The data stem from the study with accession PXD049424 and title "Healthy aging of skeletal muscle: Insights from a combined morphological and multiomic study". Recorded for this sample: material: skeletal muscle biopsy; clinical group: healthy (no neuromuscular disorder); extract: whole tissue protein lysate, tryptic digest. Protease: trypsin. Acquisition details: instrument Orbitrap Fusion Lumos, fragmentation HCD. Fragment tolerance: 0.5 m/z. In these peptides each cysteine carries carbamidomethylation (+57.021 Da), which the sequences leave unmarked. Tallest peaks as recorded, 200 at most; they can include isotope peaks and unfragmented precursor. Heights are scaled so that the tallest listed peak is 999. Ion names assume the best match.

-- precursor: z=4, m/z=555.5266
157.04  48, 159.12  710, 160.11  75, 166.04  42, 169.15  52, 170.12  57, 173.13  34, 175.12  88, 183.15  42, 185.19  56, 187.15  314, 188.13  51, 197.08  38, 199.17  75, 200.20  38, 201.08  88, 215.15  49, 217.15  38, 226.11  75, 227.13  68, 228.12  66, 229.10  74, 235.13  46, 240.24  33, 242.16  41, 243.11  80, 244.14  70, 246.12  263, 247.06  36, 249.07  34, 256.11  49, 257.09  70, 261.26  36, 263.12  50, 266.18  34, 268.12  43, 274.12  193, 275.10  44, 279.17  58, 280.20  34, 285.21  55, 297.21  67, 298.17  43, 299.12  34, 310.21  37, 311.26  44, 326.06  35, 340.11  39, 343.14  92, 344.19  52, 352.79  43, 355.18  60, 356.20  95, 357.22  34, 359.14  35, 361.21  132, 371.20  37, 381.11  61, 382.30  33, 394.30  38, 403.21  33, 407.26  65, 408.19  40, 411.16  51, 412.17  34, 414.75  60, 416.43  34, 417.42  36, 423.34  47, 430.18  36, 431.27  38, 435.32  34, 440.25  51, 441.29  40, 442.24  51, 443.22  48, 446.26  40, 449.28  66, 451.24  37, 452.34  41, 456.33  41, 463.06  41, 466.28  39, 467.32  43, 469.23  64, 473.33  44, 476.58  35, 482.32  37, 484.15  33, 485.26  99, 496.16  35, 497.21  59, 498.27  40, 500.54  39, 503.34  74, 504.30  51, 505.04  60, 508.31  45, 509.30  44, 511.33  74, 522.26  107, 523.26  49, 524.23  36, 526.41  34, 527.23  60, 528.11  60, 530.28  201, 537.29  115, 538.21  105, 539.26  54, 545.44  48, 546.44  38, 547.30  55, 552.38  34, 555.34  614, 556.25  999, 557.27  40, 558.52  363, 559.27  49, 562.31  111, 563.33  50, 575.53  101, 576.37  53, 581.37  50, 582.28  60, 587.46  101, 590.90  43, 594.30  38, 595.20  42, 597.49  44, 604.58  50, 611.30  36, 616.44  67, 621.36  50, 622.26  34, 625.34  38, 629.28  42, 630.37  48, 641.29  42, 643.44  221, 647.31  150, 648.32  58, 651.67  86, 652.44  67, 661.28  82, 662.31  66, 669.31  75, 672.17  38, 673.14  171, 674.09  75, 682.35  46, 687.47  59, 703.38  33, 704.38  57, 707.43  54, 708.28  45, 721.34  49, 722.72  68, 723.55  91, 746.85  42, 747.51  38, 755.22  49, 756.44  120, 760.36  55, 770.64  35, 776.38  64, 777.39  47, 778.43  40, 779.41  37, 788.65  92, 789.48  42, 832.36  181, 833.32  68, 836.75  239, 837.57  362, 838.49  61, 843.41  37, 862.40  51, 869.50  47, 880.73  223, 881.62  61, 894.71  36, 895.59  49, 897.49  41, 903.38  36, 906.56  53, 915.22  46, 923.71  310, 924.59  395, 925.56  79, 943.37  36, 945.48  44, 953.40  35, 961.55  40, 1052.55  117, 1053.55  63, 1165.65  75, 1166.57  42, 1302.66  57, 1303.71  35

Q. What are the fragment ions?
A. y3+ +FIK (407.26); y4+ +D (522.26); y6++ +AK (361.21); y9+ +SED (1052.55); y10+ +L (1165.65); y11+ +H (1302.66); y12++ +A (687.47); y14++ +MA (788.65); y15+++ +P (558.52); y16++ +S (880.73); y17++ +S (923.71); b2+ +VS (187.15); b5+ +WSS (547.30); b10++ (528.11); y6-NH3+ (704.38); b3-H2O+ (355.18); y15++ or y7+ (836.75); immonium W (159.12); y4+ isotope (523.26); y9+ isotope (1053.55); y10+ isotope (1166.57); y11+ isotope (1303.71)

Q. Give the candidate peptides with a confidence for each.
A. VSWSSPMAAHLSEDAKDFIK 0.99

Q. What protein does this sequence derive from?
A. Obscurin (OBSCN, Q5VST9), residues 6680 to 6699.